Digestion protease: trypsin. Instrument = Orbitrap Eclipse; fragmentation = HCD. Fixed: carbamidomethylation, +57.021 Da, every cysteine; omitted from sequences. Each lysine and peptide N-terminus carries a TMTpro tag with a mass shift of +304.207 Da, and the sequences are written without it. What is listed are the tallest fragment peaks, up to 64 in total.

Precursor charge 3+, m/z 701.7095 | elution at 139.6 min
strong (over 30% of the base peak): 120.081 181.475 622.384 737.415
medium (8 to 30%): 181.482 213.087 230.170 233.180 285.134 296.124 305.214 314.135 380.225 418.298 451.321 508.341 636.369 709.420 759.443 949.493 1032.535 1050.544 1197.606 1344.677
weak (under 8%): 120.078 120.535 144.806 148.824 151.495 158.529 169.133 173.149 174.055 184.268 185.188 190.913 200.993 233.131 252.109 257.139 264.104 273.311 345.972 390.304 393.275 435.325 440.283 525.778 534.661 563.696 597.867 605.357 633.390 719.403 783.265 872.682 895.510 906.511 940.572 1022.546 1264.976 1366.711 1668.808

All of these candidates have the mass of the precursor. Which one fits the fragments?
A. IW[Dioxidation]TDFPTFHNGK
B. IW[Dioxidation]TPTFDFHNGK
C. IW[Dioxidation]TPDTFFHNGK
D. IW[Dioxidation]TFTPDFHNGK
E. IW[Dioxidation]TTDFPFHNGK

Best fit: C

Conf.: 90%
What each peak is:
- immonium F, 120.081
- int. PD, 213.087
- int. HN, 252.109
- int. FH-CO, 257.139
- int. FH, 285.134
- int. TPD-H2O, 296.124
- cleaved tag, 305.214
- int. TPD, 314.135
- y4^2, 380.225
- a1, 390.304
- b1, 418.298
- y1, 451.321
- y2, 508.341
- y3-NH3, 605.357
- y3, 622.384
- b2, 636.369
- a3, 709.420
- b3-H2O, 719.403
- b3, 737.415
- y4, 759.443
- y5, 906.511
- b5, 949.493
- a6, 1022.546
- b6-H2O, 1032.535
- b6, 1050.544
- b7, 1197.606
- b8, 1344.677
- y9, 1366.711
- y11-NH3, 1668.808